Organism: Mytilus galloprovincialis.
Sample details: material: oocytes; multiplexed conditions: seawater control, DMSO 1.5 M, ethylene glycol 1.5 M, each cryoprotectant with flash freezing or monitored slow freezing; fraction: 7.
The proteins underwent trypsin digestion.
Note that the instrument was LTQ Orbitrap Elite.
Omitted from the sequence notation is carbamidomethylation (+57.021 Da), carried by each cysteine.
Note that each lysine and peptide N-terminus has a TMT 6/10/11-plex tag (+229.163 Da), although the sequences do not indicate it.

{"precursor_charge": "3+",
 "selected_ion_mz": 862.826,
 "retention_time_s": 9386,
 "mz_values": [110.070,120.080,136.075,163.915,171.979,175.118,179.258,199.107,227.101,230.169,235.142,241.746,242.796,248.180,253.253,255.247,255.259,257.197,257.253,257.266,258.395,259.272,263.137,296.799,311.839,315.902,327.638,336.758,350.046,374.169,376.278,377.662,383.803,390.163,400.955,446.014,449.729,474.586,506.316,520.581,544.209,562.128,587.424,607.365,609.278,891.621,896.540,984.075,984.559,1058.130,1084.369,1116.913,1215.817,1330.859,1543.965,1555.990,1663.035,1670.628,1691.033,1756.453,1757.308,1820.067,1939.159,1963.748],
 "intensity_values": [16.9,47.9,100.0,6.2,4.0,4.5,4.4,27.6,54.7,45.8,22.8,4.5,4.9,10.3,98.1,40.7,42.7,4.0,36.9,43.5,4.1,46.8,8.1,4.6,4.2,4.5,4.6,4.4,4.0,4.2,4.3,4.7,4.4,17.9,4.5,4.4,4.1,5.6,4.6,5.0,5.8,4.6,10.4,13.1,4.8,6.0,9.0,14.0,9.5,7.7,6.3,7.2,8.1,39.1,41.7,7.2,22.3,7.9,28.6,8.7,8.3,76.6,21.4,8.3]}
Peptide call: KLTGKDVNFEFPEYVL
How sure: 0.90
Mods: only the fixed ones | Backbone bonds with an ion: 6 of 15 | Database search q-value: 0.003 | Protein's organism: Mytilus galloprovincialis | Neutral mass: 2585.456 Da
Ion assignments: 120.080 [F immonium], 136.075 [Y immonium], 230.169 [cleaved tag], 374.169 [int EFP], 390.163 [int PEY], 587.424 [b1], 984.075 [b11++], 1330.859 [b6], 1543.965 [b8], 1663.035 [a9], 1691.033 [b9], 1820.067 [b10]